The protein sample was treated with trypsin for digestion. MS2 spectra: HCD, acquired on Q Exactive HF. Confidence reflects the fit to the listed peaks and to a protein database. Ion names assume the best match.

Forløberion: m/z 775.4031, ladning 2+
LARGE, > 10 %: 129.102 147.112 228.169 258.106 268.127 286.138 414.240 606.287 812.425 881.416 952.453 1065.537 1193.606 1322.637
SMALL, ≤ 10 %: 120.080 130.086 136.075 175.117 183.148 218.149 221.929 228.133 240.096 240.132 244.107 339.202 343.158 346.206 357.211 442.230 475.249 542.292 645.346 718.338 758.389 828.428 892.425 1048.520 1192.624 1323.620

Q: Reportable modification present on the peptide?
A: No, none.

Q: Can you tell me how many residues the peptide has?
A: The peptide has 13 residues.

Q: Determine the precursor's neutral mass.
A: 1548.792 Da, obtained as 2 × (m/z − 1.00728).

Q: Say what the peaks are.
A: 120.080 [Imm-F] | 129.102 [y1-H2O] | 130.086 [y1-NH3] | 147.112 [y1] | 218.149 [y2] | 228.169 [b2] | 339.202 [b3-H2O] | 346.206 [y3] | 357.211 [b3] | 442.230 [internal EQLA] | 475.249 [y4] | 606.287 [y5] | 881.416 [y7] | 952.453 [y8] | 1048.520 [y9-NH3] | 1065.537 [y9] | 1193.606 [y10] | 1322.637 [y11]

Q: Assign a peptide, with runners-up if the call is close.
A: VKEQLAFQMEQAK (prob. 0.99)